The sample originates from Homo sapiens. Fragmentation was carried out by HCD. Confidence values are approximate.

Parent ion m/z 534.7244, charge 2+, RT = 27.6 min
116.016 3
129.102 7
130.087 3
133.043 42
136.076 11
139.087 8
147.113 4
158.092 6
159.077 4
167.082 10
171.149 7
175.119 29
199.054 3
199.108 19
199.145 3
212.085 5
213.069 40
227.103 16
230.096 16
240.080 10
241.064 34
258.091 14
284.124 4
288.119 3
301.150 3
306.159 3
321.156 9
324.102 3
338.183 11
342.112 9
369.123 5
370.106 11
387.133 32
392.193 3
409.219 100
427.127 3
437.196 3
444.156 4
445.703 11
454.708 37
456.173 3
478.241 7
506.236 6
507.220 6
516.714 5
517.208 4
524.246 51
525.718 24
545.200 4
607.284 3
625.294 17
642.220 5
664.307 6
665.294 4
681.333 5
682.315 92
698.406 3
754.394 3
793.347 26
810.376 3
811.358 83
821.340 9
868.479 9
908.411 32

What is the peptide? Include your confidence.
C[Carbamidomethyl]PEGTN[Deamidated]AYR - 99%

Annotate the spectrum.
133.043 → a1
136.076 → immonium Y
158.092 → y1-NH3
159.077 → int(GT)
175.119 → y1
199.108 → int(PE-CO)
227.103 → int(PE)
230.096 → a2
240.080 → b2-H2O
258.091 → b2
284.124 → int(PEG)
288.119 → int(EGT)
321.156 → y2-NH3
338.183 → y2
369.123 → b3-H2O
387.133 → b3
392.193 → y3-NH3
409.219 → y3
444.156 → b4
445.703 → y8-H2O^2
454.708 → y8^2
506.236 → y4-H2O
507.220 → y4-NH3
517.208 → a5
524.246 → y4
525.718 → precursor-H2O^2
545.200 → b5
607.284 → y5-H2O
625.294 → y5
642.220 → b6-H2O
664.307 → y6-H2O
665.294 → y6-NH3
682.315 → y6
793.347 → y7-H2O
811.358 → y7
908.411 → y8

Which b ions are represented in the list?
b2, b3, b4 and b5.

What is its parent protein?
Lithostathine-1-alpha (REG1A, P05451), residues 36 to 44 (other genes whose proteins hold it: 1).

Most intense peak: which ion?
The ion at m/z 409.219 is y3, corresponding to the last 3 residues (AYR), charge 1+.